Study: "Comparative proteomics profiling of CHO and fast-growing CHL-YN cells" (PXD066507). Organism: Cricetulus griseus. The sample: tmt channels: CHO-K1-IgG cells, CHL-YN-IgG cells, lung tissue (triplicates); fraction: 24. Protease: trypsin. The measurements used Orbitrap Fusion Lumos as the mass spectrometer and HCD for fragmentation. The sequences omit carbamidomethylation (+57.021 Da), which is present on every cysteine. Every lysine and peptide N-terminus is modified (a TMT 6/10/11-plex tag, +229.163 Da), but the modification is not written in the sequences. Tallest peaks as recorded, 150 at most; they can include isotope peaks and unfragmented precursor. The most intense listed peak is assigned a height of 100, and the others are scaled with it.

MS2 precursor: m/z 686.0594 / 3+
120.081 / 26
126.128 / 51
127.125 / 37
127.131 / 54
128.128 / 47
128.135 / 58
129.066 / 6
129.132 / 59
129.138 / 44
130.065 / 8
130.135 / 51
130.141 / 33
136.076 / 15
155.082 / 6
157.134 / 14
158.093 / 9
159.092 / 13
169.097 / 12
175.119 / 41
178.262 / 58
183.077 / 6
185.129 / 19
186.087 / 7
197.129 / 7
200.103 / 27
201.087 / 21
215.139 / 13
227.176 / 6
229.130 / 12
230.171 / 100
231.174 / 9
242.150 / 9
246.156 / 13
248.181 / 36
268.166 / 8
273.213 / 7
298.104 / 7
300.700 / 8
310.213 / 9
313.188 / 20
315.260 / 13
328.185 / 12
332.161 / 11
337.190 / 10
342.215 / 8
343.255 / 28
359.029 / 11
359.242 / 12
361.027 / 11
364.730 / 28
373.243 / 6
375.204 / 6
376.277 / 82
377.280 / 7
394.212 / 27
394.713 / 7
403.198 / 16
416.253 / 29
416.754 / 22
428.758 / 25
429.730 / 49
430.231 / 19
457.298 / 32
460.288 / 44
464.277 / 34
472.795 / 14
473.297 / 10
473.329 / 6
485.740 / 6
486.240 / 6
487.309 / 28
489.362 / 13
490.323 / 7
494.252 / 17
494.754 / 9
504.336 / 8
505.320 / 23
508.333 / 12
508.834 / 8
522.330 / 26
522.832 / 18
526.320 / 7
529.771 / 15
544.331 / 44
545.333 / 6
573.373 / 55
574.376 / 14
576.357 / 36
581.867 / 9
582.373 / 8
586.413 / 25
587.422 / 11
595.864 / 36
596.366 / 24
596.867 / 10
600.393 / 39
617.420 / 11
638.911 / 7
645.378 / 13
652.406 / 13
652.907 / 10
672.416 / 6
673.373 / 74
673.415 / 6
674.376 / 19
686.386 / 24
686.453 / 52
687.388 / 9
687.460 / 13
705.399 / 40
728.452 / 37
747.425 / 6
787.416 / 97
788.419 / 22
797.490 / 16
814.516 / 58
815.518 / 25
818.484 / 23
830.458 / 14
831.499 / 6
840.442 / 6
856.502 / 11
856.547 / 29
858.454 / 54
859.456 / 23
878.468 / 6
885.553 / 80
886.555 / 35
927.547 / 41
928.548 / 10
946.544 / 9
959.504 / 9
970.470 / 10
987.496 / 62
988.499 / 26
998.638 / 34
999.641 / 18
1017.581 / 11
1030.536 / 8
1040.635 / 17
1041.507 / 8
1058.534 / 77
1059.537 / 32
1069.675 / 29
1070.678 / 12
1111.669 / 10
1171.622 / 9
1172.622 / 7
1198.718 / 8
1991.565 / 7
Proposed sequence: INSENAEALAQLLTLAR, 99%
Mods: only the fixed ones | Calculated mass: 2055.1527 Da | Error: +1.8 ppm | Explained intensity: 53% | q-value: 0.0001
Matched peaks: 230.171 -> tag ion, 787.416 -> b(5), 885.553 -> y(8), 1058.534 -> b(8), 673.373 -> b(4), 987.496 -> b(7), 129.132 -> reporter ion, 128.135 -> reporter ion, 814.516 -> y(7), 573.373 -> y(5), 127.131 -> reporter ion, 858.454 -> b(6), 126.128 -> reporter ion, 130.135 -> reporter ion, 128.128 -> reporter ion, 129.138 -> reporter ion, 460.288 -> y(4), 544.331 -> b(3), 175.119 -> y(1), 127.125 -> reporter ion, 886.555 -> y(8)+i, 998.638 -> y(9), 130.141 -> reporter ion, 1059.537 -> b(8)+i, 457.298 -> b(2), 1069.675 -> y(10), 343.255 -> b(1), 988.499 -> b(7)+i, 815.518 -> y(7)+i, 859.456 -> b(6)+i, 788.419 -> b(5)+i, 313.188 -> internal-LAQ, 674.376 -> b(4)+i, 999.641 -> y(9)+i, 797.490 -> y(7)-NH3, 574.376 -> y(5)+i, 830.458 -> a(6), 246.156 -> y(2), 315.260 -> a(1), 645.378 -> a(4), 1070.678 -> y(10)+i, 229.130 -> y(2)-NH3, 359.242 -> y(3), 970.470 -> b(7)-NH3, 959.504 -> a(7), 158.093 -> y(1)-NH3, 1171.622 -> b(9), 231.174 -> tag ion+i, 1030.536 -> a(8), 342.215 -> y(3)-NH3, 1198.718 -> y(11), 1041.507 -> b(8)-NH3, 526.320 -> b(3)-H2O, 1172.622 -> b(9)+i, 545.333 -> b(3)+i, 840.442 -> b(6)-H2O